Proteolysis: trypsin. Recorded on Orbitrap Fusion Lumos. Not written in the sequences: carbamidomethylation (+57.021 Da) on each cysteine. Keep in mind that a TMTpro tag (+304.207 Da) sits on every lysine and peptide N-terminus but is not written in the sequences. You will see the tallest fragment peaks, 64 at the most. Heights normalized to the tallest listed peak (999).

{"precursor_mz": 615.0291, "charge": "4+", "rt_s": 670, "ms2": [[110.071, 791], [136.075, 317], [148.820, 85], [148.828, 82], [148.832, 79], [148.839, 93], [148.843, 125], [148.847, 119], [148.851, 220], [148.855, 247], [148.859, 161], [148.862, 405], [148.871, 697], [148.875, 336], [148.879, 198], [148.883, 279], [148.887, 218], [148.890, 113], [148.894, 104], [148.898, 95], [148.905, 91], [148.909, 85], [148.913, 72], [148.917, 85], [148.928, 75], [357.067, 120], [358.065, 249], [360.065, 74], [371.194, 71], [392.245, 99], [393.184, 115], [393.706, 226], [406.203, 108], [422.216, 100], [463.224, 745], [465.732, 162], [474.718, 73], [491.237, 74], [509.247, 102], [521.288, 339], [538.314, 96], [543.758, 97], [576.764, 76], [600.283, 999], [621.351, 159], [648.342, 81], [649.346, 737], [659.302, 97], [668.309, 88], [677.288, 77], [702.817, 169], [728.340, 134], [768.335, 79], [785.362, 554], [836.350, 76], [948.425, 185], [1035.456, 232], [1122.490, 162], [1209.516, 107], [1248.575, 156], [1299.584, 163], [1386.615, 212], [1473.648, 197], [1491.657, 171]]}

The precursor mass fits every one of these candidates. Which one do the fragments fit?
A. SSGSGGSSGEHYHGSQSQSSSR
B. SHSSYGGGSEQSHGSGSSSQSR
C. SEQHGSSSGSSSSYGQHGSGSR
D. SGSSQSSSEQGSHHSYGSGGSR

Pick C, SEQHGSSSGSSSSYGQHGSGSR. Matched b and y ions by option: 1 for A, 1 for B, 22 for C and 2 for D.

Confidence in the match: 0.99
Peak annotations: 110.071 is Imm-H; 136.075 is Imm-Y; 392.245 is b1; 393.184 is y8++; 393.706 is b4++; 406.203 is y4; 422.216 is b5++; 463.224 is y5; 465.732 is b6++; 474.718 is y9++; 509.247 is b7++; 521.288 is b2; 543.758 is b8-H2O++; 600.283 is y6; 621.351 is a3; 649.346 is b3; 659.302 is b11-H2O++; 668.309 is b11++; 677.288 is y14++; 702.817 is b12-H2O++; 728.340 is y7; 768.335 is y8-NH3; 785.362 is y8; 836.350 is y18++; 948.425 is y9; 1035.456 is y10; 1122.490 is y11; 1209.516 is y12; 1248.575 is b10; 1491.657 is b13-H2O